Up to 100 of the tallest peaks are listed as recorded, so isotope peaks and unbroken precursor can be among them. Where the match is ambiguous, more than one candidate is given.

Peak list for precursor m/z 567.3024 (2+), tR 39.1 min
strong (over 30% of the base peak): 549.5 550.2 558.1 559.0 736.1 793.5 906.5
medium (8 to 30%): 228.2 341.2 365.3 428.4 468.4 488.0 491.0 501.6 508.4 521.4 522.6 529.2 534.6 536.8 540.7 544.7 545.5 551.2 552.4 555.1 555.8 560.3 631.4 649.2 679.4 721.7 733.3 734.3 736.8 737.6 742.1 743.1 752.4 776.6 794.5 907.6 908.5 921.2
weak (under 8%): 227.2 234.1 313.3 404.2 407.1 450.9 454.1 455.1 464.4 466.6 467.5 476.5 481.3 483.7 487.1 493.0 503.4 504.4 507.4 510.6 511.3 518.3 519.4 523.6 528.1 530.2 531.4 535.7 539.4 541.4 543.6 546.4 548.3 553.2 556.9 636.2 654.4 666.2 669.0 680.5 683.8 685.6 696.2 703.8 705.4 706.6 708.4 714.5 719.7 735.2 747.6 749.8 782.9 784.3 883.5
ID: LNINNTVMSK
Estimated confidence: 99%
Theoretical neutral mass: 1132.5910 Da
Mass error: -0.7 ppm
Explained intensity: 28%
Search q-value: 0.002
Organism: Clostridioides difficile
Neutral mass: 1132.590 Da
Peak labels: y2 (234.1), y3 (365.3), y4 (464.4), y6 (679.4), y7 (793.5), y8 (906.5), b2 (228.2), b3 (341.2), y5-NH3 (548.3), b7-NH3 (752.4), b8-NH3 (883.5), a3 (313.3), precursor-H2O++ (558.1), y6 M+1 (680.5), y7 M+1 (794.5), y8 M+1 (907.6)

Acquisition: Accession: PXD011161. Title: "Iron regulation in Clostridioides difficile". Species of origin: Clostridioides difficile 050-P50-2011. Experimental condition: material: cells (cytoplasmic proteome); genotype: wild type; treatment: low iron; dose: 0.2 µM iron; time: exponential growth phase; medium: Clostridium difficile minimal medium (CDMM). Peptides were produced with trypsin as the protease. Spectra from LTQ Orbitrap Elite, fragmentation method CID. The fragment scans are low resolution (about ±0.5 m/z).